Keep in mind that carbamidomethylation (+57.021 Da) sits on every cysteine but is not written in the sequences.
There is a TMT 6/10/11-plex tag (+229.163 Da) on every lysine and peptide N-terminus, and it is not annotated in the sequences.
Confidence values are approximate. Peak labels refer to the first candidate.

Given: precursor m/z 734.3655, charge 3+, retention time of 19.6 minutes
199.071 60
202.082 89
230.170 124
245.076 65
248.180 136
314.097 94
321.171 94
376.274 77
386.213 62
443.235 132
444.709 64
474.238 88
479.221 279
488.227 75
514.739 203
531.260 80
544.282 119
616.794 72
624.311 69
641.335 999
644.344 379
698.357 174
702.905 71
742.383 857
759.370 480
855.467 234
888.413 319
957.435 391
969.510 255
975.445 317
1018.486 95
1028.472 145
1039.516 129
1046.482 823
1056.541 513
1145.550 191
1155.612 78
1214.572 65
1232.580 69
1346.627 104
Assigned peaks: 386.21 -> y4, 443.24 -> y5 +G, 544.28 -> y6 +T, 641.34 -> y7 +P, 321.17 -> y7 2+, 742.38 -> y8 +T, 855.47 -> y9 +I, 969.51 -> y10 +N, 1056.54 -> y11 +S, 1155.61 -> y12 +V, 474.24 -> b2 +EN[Deamidated], 531.26 -> b3 +G, 644.34 -> b4 +L, 759.37 -> b5 +D, 888.41 -> b6 +E, 975.45 -> b7 +S, 1046.48 -> b8 +A, 1145.55 -> b9 +V, 1232.58 -> b10 +S, 1346.63 -> b11 +N, 624.31 -> y7-NH3, 1039.52 -> y11-NH3, 957.44 -> b7-H2O, 1028.47 -> b8-H2O, 1214.57 -> b10-H2O, 1018.49 -> a8, 202.08 -> internal SN, 245.08 -> internal DE, 230.17 -> intact tag
Proposed peptides:
1. EN[Deamidated]GLDESAVSNITPTGPGGR (confidence 98%)
Error: -2.9 ppm
Organism: Chaetomium thermophilum
Order taken from the database: E1-N2, P17-R20

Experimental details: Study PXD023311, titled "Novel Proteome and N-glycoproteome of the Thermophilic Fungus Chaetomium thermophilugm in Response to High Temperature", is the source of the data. Source organism: Thermochaetoides thermophila. Recorded for this sample: strain: CGMCC 3.17990; material: mycelium; medium: CCM medium; time: 3 days growth; temperature: 30, 50 and 55 °C mixed in one TMT set; fraction: 2. Enzyme used for proteolysis: trypsin. MS2 spectra: HCD, acquired on Q Exactive Plus.